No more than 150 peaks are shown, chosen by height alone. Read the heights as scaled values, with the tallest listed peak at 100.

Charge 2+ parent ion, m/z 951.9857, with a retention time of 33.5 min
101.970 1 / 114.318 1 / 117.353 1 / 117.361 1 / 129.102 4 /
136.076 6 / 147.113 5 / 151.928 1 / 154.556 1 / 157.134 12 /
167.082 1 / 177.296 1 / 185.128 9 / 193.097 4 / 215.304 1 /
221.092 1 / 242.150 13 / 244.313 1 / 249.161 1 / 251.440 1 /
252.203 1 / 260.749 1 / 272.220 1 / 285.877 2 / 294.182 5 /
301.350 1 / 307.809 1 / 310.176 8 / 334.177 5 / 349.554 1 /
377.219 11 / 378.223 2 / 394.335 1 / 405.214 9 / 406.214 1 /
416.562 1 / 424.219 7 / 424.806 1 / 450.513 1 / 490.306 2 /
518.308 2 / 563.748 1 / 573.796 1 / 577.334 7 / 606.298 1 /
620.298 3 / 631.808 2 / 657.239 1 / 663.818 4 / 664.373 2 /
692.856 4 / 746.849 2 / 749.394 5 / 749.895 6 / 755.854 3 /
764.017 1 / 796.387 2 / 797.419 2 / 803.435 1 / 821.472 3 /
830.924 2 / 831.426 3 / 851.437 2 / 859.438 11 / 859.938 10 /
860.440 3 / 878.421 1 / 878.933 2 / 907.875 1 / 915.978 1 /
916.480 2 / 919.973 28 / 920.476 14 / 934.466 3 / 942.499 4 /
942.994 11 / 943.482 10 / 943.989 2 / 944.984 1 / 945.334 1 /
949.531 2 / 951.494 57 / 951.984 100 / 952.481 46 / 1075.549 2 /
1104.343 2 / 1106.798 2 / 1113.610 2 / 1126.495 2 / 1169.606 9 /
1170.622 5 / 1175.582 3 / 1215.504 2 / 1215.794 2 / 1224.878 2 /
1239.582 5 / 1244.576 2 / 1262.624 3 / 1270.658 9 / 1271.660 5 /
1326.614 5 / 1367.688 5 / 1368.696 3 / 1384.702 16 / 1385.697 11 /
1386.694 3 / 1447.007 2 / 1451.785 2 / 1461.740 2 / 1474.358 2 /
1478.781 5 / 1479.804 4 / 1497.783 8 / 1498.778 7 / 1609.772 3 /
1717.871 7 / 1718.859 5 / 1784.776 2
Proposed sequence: AIGYLNTGYQRQLNYK picked at isotope +1
Assignment confidence: highly likely
Runners-up: none
PTMs: none | Molecular formula: C86H132N24O25 | Share of listed intensity explained: 48% | Taxon: Homo sapiens | Residues the ladder does not order: G8-Y9, R11-L13
Peak labels:
m/z 129.10: y1-18
m/z 136.08: immonium Y
m/z 147.11: y1
m/z 157.13: a2
m/z 185.13: b2
m/z 193.10: internal-GY-28
m/z 221.09: internal-GY
m/z 242.15: b3
m/z 310.18: y2
m/z 334.18: internal-IGY
m/z 377.22: a4
m/z 378.22: a4 isotope
m/z 405.21: b4
m/z 406.21: b4 isotope
m/z 424.22: y3
m/z 692.86: y11^2
m/z 749.39: y12^2
m/z 749.90: y12^2 isotope
m/z 821.47: y6
m/z 830.92: y13^2
m/z 831.43: y13^2 isotope
m/z 859.44: y14^2
m/z 859.94: y14^2 isotope
m/z 860.44: y14^2 2nd isotope
m/z 915.98: y15^2
m/z 916.48: y15^2 isotope
m/z 942.50: prec-18^2
m/z 942.99: prec-17^2
m/z 949.53: y7
m/z 951.49: prec^2
m/z 1169.61: y9
m/z 1270.66: y10
m/z 1271.66: y10 isotope
m/z 1367.69: y11-17
m/z 1368.70: y11-17 isotope
m/z 1384.70: y11
m/z 1385.70: y11 isotope
m/z 1386.69: y11 2nd isotope
m/z 1461.74: b13-17
m/z 1478.78: b13
m/z 1497.78: y12
m/z 1498.78: y12 isotope
m/z 1717.87: y14
Further peaks fit a co-eluting peptide: HRLEDM(+15.99)EQALSPSVFK, 2+, precursor 951.96. Ions: y2 294.18, y5 577.33, b9 1126.50, b10 1239.58, b11 1326.61, b14 1609.77

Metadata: Species of origin: Homo sapiens. Proteolysis: trypsin. The peptide ions were fragmented by HCD.